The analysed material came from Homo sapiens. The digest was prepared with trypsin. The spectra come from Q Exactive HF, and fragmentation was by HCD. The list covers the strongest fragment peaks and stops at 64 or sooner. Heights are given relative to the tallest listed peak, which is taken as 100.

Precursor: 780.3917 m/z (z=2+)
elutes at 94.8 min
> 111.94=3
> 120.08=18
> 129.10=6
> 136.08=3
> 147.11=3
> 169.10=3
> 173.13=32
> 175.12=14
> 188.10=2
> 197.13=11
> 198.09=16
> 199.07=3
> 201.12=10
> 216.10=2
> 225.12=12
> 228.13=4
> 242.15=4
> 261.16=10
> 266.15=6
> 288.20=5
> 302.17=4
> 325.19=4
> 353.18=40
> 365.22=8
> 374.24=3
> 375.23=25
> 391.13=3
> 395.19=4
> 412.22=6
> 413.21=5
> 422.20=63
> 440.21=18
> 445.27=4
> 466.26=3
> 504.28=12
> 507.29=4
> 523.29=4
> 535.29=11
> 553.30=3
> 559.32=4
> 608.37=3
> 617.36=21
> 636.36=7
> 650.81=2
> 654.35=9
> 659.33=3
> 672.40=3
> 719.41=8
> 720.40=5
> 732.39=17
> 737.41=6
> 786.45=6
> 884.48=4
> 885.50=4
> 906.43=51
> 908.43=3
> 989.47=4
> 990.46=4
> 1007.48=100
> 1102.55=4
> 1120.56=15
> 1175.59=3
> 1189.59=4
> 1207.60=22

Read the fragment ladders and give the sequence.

The 2+ precursor ion, m/z 780.3917, has neutral mass 1558.769 Da.

y ions in order from the C-terminus, measured from water plus a proton (19.018):
y1 175.12: +156.10 = R
y2 288.20: +113.08 = L/I
y3 375.23: +87.03 = S
y4 504.28: +129.05 = E
y5 617.36: +113.08 = L/I
y6 732.39: +115.03 = D
y7 906.43: +174.04 = C(+71.04)
y8 1007.48: +101.05 = T
y9 1120.56: +113.08 = L/I
y10 1207.60: +87.04 = S
From: last y ion; to: whole peptide (MH+); difference: 352.18 = residues not identified by this step

With a proton (1.007) as the starting point, the b ladder from the N-terminus reads:
b ion 225.12: +224.11 = residues not identified by this step
b ion 353.18: +128.06 = Q
b ion 440.21: +87.03 = S
b ion 553.30: +113.09 = L/I
b ion 654.35: +101.05 = T

These steps get as far as [gap 224.11]QSLTC[Propionamide]DLESLR, leaving the gaps open. Read L as L or I.

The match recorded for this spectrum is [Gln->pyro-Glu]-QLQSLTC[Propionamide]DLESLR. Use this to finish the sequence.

The gap of 224.11 is [Gln->pyro-Glu]-QL, calculated 224.116.
The whole peptide comes to 1558.766 Da, against 1558.769 measured.

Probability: 0.99
Fragment ions: 173.13: int SL-CO; 175.12: y1; 188.10: int QS-CO; 197.13: a2; 198.09: int QS-H2O; 201.12: int SL; 216.10: int QS; 225.12: b2; 242.15: int LQ; 288.20: y2; 302.17: int SLT; 325.19: a3; 353.18: b3; 375.23: y3; 391.13: int TC[Propionamide]D; 412.22: a4; 422.20: b4-H2O; 440.21: b4; 504.28: y4; 535.29: b5-H2O; 553.30: b5; 617.36: y5; 654.35: b6; 659.33: y11-H2O^2; 732.39: y6; 906.43: y7; 989.47: y8-H2O; 990.46: y8-NH3; 1007.48: y8; 1102.55: y9-H2O; 1120.56: y9; 1189.59: y10-H2O; 1207.60: y10